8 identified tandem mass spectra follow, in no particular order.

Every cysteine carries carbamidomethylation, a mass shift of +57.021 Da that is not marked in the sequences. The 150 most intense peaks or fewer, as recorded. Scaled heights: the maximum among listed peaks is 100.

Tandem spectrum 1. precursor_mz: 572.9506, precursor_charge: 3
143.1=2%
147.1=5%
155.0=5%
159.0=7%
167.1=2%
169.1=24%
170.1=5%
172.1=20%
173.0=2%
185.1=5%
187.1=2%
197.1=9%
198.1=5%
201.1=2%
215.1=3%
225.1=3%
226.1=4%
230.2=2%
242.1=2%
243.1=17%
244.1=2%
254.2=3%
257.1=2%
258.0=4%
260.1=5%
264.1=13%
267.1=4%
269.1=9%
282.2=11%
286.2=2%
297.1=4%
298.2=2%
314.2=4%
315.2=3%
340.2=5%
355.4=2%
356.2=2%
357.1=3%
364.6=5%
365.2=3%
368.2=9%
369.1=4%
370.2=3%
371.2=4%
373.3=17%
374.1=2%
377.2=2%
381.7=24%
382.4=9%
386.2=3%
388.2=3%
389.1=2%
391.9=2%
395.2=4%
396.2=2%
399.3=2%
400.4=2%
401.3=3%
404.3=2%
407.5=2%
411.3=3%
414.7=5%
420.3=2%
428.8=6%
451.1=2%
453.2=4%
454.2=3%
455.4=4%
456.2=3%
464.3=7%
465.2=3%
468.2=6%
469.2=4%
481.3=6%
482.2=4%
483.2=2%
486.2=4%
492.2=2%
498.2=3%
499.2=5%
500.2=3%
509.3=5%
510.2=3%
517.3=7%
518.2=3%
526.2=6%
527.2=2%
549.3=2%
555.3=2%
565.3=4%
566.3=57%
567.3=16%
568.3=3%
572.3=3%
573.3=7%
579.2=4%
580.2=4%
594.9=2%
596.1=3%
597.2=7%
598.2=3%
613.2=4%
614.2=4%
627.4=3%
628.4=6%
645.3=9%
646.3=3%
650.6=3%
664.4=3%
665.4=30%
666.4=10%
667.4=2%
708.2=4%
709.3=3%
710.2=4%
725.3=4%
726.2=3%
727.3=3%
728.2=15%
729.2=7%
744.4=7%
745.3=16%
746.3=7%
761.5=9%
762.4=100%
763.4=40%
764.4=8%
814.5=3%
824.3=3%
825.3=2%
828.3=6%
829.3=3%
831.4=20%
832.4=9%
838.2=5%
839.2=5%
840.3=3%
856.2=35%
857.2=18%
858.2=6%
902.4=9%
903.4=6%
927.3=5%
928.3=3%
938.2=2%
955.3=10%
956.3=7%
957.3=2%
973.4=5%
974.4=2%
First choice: MQEHSDQVPVGNIPR(+10)
How sure: very high
Could also be: nothing close
Bonds covered: 11 of 14
Labelled peaks:
185.1,y(1)
282.2,y(2)
509.3,y(4)
566.3,y(5)
665.4,y(6)
762.4,y(7)
381.7,y(7)++
260.1,b(2)
526.2,b(4)
613.2,b(5)
728.2,b(6)
856.2,b(7)
955.3,b(8)
243.1,b(2)-NH3
527.2,b(4) isotope
567.3,y(5) isotope
666.4,y(6) isotope
729.2,b(6) isotope
763.4,y(7) isotope
857.2,b(7) isotope
956.3,b(8) isotope

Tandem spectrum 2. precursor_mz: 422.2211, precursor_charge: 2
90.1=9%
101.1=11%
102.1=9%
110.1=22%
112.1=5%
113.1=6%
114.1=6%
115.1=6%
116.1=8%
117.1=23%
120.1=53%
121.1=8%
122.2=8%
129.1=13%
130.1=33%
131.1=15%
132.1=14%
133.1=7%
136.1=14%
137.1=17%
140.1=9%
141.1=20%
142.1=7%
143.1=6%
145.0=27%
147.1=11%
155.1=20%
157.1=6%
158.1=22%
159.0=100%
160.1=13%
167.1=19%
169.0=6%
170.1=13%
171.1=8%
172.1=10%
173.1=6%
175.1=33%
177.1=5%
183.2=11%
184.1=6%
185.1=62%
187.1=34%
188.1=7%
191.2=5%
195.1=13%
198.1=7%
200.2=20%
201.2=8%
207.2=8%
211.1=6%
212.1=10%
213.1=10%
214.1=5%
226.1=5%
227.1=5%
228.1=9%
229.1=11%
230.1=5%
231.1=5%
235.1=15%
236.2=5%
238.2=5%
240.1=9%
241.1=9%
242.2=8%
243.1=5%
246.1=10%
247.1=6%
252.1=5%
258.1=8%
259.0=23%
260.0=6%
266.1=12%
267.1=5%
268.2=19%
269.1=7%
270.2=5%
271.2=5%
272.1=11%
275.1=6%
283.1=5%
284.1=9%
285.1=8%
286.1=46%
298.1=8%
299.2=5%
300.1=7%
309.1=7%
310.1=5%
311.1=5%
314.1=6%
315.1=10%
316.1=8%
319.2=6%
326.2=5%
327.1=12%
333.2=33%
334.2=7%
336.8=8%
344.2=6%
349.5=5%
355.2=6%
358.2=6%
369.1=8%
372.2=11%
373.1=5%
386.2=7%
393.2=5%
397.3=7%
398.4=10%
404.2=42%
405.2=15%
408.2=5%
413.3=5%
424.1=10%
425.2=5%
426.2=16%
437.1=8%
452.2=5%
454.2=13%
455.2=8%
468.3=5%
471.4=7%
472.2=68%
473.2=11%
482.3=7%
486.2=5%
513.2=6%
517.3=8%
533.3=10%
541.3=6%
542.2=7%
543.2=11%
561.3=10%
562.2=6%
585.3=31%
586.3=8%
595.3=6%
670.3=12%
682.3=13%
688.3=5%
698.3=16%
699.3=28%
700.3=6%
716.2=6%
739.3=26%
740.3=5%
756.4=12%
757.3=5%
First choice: SGNLWTR(+10)
How sure: very high
Could also be: nothing close
Bonds covered: 6 of 6
Labelled peaks:
185.1,y(1)
286.1,y(2)
472.2,y(3)
585.3,y(4)
699.3,y(5)
756.4,y(6)
145.0,b(2)
259.0,b(3)
372.2,b(4)
167.1,y(1)-H2O
268.2,y(2)-H2O
454.2,y(3)-H2O
682.3,y(5)-NH3
739.3,y(6)-NH3
241.1,b(3)-H2O
355.2,b(4)-NH3
117.1,a(2)
231.1,a(3)
159.0,imm W
473.2,y(3) isotope
586.3,y(4) isotope
700.3,y(5) isotope
740.3,y(6)-NH3 isotope
757.3,y(6) isotope

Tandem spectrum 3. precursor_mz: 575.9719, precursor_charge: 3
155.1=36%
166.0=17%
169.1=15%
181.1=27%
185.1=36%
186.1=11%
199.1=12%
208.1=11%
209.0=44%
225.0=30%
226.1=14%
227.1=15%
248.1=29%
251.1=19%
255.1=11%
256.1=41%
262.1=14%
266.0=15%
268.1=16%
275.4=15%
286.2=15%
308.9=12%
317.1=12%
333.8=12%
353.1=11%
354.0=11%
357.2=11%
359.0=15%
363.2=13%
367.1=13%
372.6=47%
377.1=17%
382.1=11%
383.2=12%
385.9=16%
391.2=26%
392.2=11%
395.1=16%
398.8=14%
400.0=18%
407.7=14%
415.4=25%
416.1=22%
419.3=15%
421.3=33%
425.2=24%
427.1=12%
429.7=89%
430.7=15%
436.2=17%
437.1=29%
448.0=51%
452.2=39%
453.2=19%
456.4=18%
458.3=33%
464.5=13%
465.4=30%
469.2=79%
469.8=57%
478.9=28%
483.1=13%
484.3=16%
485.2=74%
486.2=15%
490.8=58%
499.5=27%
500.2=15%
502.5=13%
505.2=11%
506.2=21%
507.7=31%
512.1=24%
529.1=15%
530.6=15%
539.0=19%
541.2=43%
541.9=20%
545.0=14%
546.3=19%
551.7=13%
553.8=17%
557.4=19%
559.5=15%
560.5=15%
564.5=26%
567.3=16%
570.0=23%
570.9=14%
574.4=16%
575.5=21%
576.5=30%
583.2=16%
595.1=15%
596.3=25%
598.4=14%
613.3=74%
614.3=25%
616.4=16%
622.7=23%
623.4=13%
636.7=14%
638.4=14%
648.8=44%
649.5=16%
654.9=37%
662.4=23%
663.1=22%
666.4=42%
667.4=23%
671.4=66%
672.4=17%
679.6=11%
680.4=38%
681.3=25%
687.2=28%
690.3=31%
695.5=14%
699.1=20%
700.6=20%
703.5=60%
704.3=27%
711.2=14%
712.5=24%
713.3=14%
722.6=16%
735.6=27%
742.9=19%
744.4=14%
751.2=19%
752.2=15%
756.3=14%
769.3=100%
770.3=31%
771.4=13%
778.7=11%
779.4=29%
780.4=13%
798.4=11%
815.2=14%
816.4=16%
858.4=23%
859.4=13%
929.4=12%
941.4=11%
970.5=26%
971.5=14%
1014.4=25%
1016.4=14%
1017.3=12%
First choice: SHR(+10)PQQNVGVQGAATR(+10)
How sure: very high
Could also be: nothing close
Bonds covered: 12 of 15
Labelled peaks:
185.1,y(1)
286.2,y(2)
357.2,y(3)
485.2,y(5)
613.3,y(6)
769.3,y(8)
225.0,b(2)
391.2,b(3)
616.4,b(5)
744.4,b(6)
372.6,b(6)++
858.4,b(7)
429.7,b(7)++
1014.4,b(9)
507.7,b(9)++
557.4,b(10)++
486.2,y(5) isotope
614.3,y(6) isotope
770.3,y(8) isotope
859.4,b(7) isotope

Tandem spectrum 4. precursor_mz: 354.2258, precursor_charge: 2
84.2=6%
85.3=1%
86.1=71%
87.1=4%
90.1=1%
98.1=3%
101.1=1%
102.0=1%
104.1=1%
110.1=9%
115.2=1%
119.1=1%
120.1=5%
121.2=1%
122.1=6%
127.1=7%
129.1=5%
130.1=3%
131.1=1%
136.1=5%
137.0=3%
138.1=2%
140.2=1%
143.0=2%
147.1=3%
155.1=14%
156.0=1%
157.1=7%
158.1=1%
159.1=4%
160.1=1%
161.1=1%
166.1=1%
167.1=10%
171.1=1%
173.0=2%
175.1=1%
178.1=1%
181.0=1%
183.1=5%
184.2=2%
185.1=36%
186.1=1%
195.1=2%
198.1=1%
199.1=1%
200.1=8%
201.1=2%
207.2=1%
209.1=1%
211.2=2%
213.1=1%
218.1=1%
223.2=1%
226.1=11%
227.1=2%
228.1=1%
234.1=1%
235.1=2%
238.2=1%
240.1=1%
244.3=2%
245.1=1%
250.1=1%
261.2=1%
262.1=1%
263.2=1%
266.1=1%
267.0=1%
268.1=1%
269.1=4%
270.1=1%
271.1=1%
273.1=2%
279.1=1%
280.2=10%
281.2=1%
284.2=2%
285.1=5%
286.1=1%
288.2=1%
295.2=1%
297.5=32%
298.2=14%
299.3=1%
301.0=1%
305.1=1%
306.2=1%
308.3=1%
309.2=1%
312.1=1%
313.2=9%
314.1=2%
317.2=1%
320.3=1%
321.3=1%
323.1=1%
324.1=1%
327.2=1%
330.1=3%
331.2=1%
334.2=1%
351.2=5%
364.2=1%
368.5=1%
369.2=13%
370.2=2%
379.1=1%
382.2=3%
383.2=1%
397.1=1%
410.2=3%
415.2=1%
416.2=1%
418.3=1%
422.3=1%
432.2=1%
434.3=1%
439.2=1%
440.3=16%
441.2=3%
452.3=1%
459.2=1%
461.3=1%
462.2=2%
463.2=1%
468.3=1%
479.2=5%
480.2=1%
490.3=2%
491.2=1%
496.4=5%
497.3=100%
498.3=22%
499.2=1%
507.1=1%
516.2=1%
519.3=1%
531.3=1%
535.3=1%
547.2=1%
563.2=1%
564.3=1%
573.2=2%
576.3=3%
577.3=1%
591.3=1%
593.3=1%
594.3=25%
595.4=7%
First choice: IPGAAIR(+10)
How sure: very high
Could also be: nothing close
Bonds covered: 6 of 6
Labelled peaks:
185.1,y(1)
298.2,y(2)
369.2,y(3)
440.3,y(4)
497.3,y(5)
594.3,y(6)
297.5,y(6)++
410.2,b(5)
167.1,y(1)-H2O
280.2,y(2)-H2O
351.2,y(3)-H2O
479.2,y(5)-H2O
576.3,y(6)-H2O
183.1,a(2)
382.2,a(5)
370.2,y(3) isotope
441.2,y(4) isotope
480.2,y(5)-H2O isotope
498.3,y(5) isotope
577.3,y(6)-H2O isotope
595.4,y(6) isotope

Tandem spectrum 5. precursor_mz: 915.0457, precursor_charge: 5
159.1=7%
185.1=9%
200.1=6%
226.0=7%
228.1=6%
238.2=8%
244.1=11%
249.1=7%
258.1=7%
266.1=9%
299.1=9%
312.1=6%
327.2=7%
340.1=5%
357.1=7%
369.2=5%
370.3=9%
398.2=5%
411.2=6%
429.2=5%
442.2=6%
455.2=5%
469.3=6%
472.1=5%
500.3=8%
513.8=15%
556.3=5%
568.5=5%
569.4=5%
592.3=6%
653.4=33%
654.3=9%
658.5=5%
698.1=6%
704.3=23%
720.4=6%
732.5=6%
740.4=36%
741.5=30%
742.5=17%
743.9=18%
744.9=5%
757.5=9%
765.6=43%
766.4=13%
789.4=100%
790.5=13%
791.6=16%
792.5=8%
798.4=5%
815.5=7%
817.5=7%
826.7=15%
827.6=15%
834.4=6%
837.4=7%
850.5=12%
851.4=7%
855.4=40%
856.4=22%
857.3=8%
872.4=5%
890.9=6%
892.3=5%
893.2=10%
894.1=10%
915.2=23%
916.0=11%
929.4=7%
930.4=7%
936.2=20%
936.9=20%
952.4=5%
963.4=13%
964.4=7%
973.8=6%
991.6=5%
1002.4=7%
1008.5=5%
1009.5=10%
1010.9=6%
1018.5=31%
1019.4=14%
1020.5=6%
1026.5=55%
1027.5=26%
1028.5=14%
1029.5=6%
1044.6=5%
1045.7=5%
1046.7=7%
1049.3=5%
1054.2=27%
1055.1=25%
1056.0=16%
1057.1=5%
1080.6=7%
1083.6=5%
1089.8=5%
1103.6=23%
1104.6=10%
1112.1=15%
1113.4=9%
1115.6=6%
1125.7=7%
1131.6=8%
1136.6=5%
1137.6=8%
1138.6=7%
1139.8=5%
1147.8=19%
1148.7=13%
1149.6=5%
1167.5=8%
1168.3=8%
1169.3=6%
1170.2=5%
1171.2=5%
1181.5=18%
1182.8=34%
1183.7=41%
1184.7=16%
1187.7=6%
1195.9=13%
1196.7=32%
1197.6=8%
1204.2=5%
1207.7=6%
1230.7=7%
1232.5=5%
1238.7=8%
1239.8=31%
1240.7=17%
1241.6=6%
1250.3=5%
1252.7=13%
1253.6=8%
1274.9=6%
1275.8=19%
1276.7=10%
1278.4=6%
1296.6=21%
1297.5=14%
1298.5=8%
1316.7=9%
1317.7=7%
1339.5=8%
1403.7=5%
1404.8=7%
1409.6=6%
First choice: K(+8)HEAFESDLAAHQDR(+10)VEQIAAIAQELNELDYYDSPSVNAR(+10)
How sure: very high
Could also be: nothing close
Bonds covered: 17 of 39
Labelled peaks:
185.1,y(1)
370.3,y(3)
469.3,y(4)
556.3,y(5)
653.4,y(6)
740.4,y(7)
855.4,y(8)
1018.5,y(9)
1181.5,y(10)
1296.6,y(11)
952.4,b(8)
1136.6,b(10)
1207.7,b(11)
1112.1,b(19)++
1147.8,b(20)++
765.6,b(20)+++
1182.8,b(21)++
789.4,b(21)+++
1403.7,b(25)++
1316.7,a(12)
1239.8,b(22)++ or b(32)+++
1339.5,b(24)++ or b(35)+++
654.3,y(6) isotope
856.4,y(8) isotope
1019.4,y(9) isotope
1297.5,y(11) isotope

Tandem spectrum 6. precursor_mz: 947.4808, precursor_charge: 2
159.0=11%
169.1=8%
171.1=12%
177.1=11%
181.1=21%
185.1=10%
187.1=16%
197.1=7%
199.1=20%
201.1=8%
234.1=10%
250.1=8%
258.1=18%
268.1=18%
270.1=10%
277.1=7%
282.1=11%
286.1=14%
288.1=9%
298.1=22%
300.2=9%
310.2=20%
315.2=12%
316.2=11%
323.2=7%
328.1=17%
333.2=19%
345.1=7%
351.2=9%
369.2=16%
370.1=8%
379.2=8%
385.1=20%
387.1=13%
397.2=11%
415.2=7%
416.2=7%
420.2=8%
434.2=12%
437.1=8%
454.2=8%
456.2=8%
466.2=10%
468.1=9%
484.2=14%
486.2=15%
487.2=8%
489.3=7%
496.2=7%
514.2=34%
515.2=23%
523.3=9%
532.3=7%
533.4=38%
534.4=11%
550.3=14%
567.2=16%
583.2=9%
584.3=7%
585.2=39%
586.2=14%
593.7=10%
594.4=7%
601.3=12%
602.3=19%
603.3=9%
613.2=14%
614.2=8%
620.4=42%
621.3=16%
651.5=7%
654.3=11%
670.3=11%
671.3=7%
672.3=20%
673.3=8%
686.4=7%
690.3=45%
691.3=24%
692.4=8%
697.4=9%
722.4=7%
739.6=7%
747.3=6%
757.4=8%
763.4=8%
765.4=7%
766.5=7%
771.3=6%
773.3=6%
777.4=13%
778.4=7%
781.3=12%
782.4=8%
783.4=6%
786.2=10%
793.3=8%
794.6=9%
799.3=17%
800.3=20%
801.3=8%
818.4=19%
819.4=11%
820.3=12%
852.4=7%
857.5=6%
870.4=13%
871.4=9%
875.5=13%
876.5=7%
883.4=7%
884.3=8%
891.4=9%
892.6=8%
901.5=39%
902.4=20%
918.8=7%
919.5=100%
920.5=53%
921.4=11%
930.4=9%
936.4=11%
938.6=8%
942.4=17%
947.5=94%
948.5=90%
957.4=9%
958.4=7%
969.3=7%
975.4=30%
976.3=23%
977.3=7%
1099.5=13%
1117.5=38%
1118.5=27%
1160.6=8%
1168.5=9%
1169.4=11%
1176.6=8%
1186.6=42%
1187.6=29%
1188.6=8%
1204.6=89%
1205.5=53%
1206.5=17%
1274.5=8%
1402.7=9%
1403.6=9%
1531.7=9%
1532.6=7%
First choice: K(+8)PVTVSPTTPTSPTEGEAS
How sure: very high
Could also be: nothing close
Bonds covered: 12 of 18
Labelled peaks:
177.1,y(2)
690.3,y(7)
777.4,y(8)
975.4,y(10)
1274.5,y(13)
234.1,b(2)
333.2,b(3)
434.2,b(4)
533.4,b(5)
620.4,b(6)
818.4,b(8)
919.5,b(9)
1117.5,b(11)
1204.6,b(12)
1402.7,b(14)
1531.7,b(15)
159.0,y(2)-H2O
288.1,y(3)-H2O
345.1,y(4)-H2O
957.4,y(10)-H2O
315.2,b(3)-H2O
602.3,b(6)-H2O
800.3,b(8)-H2O
901.5,b(9)-H2O
1099.5,b(11)-H2O
1186.6,b(12)-H2O
938.6,parent-H2O++
534.4,b(5) isotope
621.3,b(6) isotope
691.3,y(7) isotope
778.4,y(8) isotope
819.4,b(8) isotope
920.5,b(9) isotope
976.3,y(10) isotope
1118.5,b(11) isotope
1205.5,b(12) isotope
1403.6,b(14) isotope
1532.6,b(15) isotope

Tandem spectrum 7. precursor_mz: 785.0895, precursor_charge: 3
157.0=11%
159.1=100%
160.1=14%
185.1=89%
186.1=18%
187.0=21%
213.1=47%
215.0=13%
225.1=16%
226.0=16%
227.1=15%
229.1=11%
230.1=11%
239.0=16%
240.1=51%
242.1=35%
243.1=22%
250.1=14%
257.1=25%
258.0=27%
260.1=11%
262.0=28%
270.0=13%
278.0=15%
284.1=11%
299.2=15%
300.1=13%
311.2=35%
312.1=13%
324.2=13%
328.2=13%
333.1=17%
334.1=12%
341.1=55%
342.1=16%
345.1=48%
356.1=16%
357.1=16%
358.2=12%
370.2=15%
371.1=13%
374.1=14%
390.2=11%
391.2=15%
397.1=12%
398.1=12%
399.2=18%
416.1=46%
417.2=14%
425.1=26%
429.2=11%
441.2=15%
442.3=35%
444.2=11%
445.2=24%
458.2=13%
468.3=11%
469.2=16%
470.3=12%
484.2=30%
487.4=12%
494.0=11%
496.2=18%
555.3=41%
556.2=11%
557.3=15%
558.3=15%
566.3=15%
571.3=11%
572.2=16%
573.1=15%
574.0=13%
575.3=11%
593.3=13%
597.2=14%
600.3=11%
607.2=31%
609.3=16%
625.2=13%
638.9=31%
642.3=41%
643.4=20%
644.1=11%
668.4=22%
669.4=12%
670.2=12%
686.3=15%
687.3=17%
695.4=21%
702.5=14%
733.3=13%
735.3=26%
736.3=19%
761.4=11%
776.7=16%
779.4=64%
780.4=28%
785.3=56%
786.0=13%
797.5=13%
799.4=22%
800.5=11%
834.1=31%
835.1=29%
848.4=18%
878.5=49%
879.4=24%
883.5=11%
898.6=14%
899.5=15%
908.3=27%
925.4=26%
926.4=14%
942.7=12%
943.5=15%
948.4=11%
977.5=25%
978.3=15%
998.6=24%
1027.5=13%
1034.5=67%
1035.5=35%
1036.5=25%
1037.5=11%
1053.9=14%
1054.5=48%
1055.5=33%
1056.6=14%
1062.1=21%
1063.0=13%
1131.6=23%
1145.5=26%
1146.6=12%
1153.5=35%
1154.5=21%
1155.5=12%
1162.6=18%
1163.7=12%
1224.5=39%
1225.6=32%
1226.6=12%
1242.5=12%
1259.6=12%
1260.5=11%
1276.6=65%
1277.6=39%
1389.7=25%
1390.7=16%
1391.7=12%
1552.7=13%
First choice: VLQQAFNYLNQGVVHSITWK(+8)
How sure: very high
Could also be: nothing close
Bonds covered: 14 of 19
Labelled peaks:
442.3,y(3)
555.3,y(4)
642.3,y(5)
779.4,y(6)
878.5,y(7)
977.5,y(8)
1034.5,y(9)
1162.6,y(10)
1276.6,y(11)
638.9,y(11)++
1389.7,y(12)
695.4,y(12)++
1552.7,y(13)
834.1,y(14)++
213.1,b(2)
469.2,b(4)
687.3,b(6)
425.1,y(3)-NH3
185.1,a(2)
341.1,y(2) or b(3)
159.1,imm W
556.2,y(4) isotope
643.4,y(5) isotope
780.4,y(6) isotope
879.4,y(7) isotope
978.3,y(8) isotope
1035.5,y(9) isotope
1163.7,y(10) isotope
1277.6,y(11) isotope
1390.7,y(12) isotope

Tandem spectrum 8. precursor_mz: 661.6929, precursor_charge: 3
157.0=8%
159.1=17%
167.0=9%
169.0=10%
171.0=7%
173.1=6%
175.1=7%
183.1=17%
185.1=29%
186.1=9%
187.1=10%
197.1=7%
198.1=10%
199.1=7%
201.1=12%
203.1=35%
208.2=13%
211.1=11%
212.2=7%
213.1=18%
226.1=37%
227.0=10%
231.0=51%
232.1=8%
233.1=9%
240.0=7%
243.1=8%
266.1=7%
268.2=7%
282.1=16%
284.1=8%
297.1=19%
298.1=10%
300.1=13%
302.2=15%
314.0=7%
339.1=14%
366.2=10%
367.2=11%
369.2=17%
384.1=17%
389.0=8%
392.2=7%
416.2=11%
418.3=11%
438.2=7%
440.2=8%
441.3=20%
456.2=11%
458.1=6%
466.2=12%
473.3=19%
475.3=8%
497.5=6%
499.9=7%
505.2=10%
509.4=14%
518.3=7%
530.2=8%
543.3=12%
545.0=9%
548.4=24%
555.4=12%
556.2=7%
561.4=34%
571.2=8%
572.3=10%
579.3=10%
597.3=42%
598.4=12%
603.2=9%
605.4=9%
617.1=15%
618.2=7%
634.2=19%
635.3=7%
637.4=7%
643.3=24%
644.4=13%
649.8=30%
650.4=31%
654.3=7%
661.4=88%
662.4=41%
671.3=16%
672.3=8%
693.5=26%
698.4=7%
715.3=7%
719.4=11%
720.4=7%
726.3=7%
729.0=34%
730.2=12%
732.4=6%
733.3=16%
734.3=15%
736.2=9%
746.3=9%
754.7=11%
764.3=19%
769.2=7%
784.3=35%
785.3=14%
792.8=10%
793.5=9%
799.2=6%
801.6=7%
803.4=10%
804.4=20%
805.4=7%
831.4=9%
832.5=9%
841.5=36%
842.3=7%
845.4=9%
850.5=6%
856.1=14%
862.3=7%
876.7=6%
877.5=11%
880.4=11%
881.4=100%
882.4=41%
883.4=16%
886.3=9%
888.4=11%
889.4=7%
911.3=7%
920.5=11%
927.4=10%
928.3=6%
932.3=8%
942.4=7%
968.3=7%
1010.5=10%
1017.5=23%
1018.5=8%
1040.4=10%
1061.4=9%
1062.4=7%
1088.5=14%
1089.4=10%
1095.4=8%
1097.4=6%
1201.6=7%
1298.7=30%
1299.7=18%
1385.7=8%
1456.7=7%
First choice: TEAPQASPLAK(+8)PLQSSSPR(+10)
How sure: very high
Could also be: nothing close
Bonds covered: 15 of 18
Labelled peaks:
282.1,y(2)
369.2,y(3)
456.2,y(4)
543.3,y(5)
671.3,y(6)
784.3,y(7)
881.4,y(8)
441.3,y(8)++
1017.5,y(9)
509.4,y(9)++
1088.5,y(10)
545.0,y(10)++
1201.6,y(11)
1298.7,y(12)
649.8,y(12)++
1385.7,y(13)
693.5,y(13)++
1456.7,y(14)
729.0,y(14)++
841.5,y(16)++
561.4,y(16)+++
231.0,b(2)
302.2,b(3)
167.0,y(1)-H2O
438.2,y(4)-H2O
654.3,y(6)-NH3
284.1,b(3)-H2O
203.1,a(2)
185.1,y(1) or y(3)++
764.3,b(8)-H2O or b(15)++
877.5,y(17)++ or b(9)-H2O
672.3,y(6) isotope
785.3,y(7) isotope
882.4,y(8) isotope
1018.5,y(9) isotope
1089.4,y(10) isotope
1299.7,y(12) isotope

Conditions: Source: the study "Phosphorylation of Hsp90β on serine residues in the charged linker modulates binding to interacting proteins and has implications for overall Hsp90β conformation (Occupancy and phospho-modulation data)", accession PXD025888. Source organism: Homo sapiens. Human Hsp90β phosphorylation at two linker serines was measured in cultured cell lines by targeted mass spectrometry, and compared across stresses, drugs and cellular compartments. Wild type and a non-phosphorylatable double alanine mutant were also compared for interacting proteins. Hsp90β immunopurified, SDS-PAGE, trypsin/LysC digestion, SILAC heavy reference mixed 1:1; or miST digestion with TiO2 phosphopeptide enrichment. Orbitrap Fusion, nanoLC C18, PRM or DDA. Data acquired on Orbitrap Fusion. Fragment tolerance: 0.5 m/z.